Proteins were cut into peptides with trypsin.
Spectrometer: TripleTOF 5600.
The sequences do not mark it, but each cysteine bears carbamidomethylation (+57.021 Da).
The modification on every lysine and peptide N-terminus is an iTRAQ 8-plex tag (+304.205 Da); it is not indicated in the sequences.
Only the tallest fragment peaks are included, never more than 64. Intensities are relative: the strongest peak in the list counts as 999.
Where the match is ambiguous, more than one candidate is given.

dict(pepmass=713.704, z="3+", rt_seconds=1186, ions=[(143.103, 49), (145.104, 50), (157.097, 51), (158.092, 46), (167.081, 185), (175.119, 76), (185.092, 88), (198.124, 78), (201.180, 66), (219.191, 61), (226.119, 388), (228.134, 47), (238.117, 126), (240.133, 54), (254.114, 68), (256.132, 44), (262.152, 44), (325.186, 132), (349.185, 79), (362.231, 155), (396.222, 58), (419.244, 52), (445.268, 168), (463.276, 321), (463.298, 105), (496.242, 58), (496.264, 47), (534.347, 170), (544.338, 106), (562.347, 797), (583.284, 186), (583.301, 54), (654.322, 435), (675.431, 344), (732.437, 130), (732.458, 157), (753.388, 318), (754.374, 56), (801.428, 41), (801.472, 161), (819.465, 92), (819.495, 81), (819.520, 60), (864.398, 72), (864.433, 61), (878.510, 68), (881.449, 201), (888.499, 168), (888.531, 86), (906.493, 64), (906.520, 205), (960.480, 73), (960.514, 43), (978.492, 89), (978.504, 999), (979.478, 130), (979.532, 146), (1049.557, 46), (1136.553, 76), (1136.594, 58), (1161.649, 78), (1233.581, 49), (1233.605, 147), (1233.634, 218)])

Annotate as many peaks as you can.
175.119 is y1 +R | 262.152 is y2 +S | 349.185 is y3 +S | 496.242 is y4 +F | 583.284 is y5 +S | 654.322 is y6 +A | 753.388 is y7 +V | 881.449 is y8 +Q | 978.504 is y9 +P | 1049.557 is y10 +A | 1136.553 is y11 +S | 1233.634 is y12 +P | 362.231 is b1 +G | 463.276 is b2 +T | 562.347 is b3 +V | 675.431 is b4 +I | 732.458 is b5 +G | 819.495 is b6 +S | 906.520 is b7 +S | 1161.649 is b10 +PSA | 158.092 is y1-NH3 | 864.433 is y8-NH3 | 960.480 is y9-H2O | 445.268 is b2-H2O | 544.338 is b3-H2O | 801.472 is b6-H2O | 888.499 is b7-H2O | 534.347 is a3 | 157.097 is internal SP-CO | 167.081 is internal SP-H2O | 185.092 is internal SP | 198.124 is internal PQ-CO | 226.119 is internal PQ | 228.134 is internal QV | 238.117 is internal PSA-H2O | 256.132 is internal PSA | 325.186 is internal PQV | 396.222 is internal APQV

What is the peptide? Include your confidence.
1. GTVIGSSPSAPQVASFSSR [99%]